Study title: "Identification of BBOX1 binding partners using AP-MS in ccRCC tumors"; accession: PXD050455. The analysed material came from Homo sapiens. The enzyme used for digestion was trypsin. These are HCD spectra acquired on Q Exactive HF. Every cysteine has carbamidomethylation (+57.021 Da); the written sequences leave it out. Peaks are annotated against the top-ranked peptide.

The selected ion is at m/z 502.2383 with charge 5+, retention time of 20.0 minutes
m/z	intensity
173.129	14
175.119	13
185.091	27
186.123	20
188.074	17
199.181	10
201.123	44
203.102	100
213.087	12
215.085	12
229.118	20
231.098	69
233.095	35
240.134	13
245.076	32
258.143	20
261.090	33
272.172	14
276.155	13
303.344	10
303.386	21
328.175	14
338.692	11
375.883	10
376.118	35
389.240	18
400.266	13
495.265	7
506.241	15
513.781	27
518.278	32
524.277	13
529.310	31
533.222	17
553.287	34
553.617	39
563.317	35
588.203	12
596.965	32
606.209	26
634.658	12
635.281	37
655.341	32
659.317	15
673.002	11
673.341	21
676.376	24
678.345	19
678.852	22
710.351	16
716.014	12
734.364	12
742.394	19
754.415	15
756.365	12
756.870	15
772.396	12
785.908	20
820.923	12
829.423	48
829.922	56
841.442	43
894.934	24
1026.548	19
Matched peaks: y2 276.155 | y3 389.240 | y4 518.278 | y5 655.341 | y5++ 328.175 | y6 754.415 | y7 841.442 | y9 1026.548 | y9++ 513.781 | y10++ 563.317 | y10+++ 375.883 | y12++ 678.345 | y13++ 742.394 | y13+++ 495.265 | y14++ 785.908 | y14+++ 524.277 | y15++ 829.423 | y15+++ 553.287 | y16++ 894.934 | y16+++ 596.965 | y17+++ 634.658 | y18+++ 673.002 | y19+++ 716.014 | b2 231.098 | b5 606.209 | y2-H2O 258.143 | b2-H2O 213.087 | b5-H2O 588.203 | a2 203.102 | GK internal 186.123 | DL-CO internal 201.123 | DL internal 229.118 | EM-CO internal 233.095 | ED internal 245.076 | EM internal 261.090 | MED internal 376.118 | y15+++ isotope 553.617 | y18+++ isotope 673.341 | y12++ isotope 678.852 | y15++ isotope 829.922
First choice: TEMEDLMSSKDDVGKSVHELEK
Assignment confidence: 99%
PTMs: none
Elemental formula: C103H171N27O41S2
Theoretical neutral mass: 2506.1567 Da
Precursor error: -0.6 ppm
Share of listed intensity explained: 74%
Bond coverage: 17 of 21
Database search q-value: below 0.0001
Neutral mass: 2506.155 Da